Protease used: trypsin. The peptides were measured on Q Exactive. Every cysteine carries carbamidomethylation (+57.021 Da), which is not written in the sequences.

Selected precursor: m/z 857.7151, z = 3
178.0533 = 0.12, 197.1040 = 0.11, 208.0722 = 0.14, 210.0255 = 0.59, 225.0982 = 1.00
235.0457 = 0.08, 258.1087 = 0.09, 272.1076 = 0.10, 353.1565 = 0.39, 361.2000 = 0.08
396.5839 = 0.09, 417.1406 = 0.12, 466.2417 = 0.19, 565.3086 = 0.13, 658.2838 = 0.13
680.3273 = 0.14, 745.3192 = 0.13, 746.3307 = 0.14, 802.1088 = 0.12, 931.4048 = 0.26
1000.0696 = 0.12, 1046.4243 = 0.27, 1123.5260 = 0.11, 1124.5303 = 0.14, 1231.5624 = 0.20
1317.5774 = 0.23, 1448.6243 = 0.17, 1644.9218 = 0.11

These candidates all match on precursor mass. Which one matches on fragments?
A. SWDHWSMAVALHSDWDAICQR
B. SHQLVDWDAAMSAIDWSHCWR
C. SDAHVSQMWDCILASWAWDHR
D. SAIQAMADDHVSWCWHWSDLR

Candidate B.

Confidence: 0.99
Peaks accounted for:
197.1040 a2
225.0982 b2
258.1087 internal DAA
353.1565 b3
361.2000 y2
417.1406 internal DWD
466.2417 b4
565.3086 b5
658.2838 y4
680.3273 b6
745.3192 y5
931.4048 y6
1046.4243 y7
1123.5260 b10
1124.5303 b10 iso1
1317.5774 y10
1448.6243 y11